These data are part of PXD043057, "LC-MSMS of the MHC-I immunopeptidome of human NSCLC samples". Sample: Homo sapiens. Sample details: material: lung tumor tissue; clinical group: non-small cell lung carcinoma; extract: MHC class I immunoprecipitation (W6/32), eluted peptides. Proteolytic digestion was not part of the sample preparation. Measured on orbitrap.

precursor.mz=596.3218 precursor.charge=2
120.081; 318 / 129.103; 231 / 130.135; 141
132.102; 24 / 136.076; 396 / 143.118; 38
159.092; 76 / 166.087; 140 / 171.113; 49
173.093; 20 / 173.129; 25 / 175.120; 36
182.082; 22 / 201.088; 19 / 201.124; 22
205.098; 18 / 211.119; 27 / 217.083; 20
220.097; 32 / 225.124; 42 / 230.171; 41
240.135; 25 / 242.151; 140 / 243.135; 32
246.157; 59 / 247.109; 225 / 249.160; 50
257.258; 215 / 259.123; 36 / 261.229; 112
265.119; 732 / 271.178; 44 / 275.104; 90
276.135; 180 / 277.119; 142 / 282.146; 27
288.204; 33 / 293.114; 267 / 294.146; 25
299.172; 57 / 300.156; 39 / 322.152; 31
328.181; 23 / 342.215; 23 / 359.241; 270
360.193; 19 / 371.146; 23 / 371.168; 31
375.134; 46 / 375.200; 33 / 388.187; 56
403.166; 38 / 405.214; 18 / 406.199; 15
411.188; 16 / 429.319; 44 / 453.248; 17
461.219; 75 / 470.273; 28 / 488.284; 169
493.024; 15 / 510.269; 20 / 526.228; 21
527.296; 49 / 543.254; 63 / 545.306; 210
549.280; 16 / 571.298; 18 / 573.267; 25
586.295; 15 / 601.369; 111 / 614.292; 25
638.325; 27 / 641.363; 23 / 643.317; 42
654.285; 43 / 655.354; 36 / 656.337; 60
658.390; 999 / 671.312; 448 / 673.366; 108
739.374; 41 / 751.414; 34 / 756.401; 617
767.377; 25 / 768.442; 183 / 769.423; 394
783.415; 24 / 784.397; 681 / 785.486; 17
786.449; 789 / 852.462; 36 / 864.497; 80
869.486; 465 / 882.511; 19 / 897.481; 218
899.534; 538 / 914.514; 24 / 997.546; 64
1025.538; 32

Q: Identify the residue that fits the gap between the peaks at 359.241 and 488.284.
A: Taking the difference yields 129.043, in agreement with glutamate (E), residue mass 129.043.

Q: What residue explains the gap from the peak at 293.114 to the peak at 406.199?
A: The spacing comes out at 113.085. That corresponds to leucine or isoleucine (L/I), residue mass 113.084.

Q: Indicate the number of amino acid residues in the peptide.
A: Its length is 10 residues.

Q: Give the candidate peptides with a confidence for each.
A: EYLQGLEARL (confidence 99%)

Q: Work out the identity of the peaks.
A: 132.10 (y1 +L); 288.20 (y2 +R); 359.24 (y3 +A); 488.28 (y4 +E); 601.37 (y5 +L); 658.39 (y6 +G); 786.45 (y7 +Q); 899.53 (y8 +L); 293.11 (b2 +EY); 406.20 (b3 +L); 271.18 (y2-NH3); 342.22 (y3-NH3); 470.27 (y4-H2O); 641.36 (y6-NH3); 768.44 (y7-H2O); 769.42 (y7-NH3); 882.51 (y8-NH3); 275.10 (b2-H2O); 388.19 (b3-H2O); 573.27 (b5-H2O); 265.12 (a2); 143.12 (int. GL-CO); 171.11 (int. GL); 173.09 (int. EA-CO); 201.09 (int. EA); 225.12 (int. LE-H2O); 242.15 (int. LQ); 243.14 (int. LE); 282.15 (int. GLE-H2O); 299.17 (int. LQG); 300.16 (int. GLE); 405.21 (int. YLQ); 136.08 (immonium Y)

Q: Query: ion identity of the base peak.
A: That's y6 at m/z 658.390, in other words the last 6 residues (GLEARL), charge 1+.